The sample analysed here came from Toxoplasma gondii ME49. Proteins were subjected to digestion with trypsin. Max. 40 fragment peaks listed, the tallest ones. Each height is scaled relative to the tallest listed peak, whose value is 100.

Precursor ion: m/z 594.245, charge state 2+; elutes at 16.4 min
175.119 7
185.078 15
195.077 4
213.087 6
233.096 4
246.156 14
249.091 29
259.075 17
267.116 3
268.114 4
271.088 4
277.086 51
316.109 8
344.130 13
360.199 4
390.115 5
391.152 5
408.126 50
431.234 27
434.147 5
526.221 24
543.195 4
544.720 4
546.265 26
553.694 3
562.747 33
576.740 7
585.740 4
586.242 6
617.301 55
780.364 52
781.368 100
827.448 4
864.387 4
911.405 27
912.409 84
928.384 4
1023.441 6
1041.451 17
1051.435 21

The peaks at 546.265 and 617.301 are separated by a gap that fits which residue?
The spacing comes out at 71.036. That corresponds to alanine (A), residue mass 71.037.

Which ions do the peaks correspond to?
y1 at 175.12, b2-CH4SO at 213.09, y2 at 246.16, a2 at 249.09, b2-H2O at 259.08, b2 at 277.09, b3-CH4SO at 344.13, y3 at 360.20, b3-H2O at 390.12, b3 at 408.13, y4 at 431.23, y5 at 546.27, y6 at 617.30, y7 at 780.36, y8 at 911.41

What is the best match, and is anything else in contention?
- M(+15.99)EMYADANAR (very high)

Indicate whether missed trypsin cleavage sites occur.
None were missed.

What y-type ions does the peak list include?
y1, y2, y3, y4, y5, y6, y7 and y8.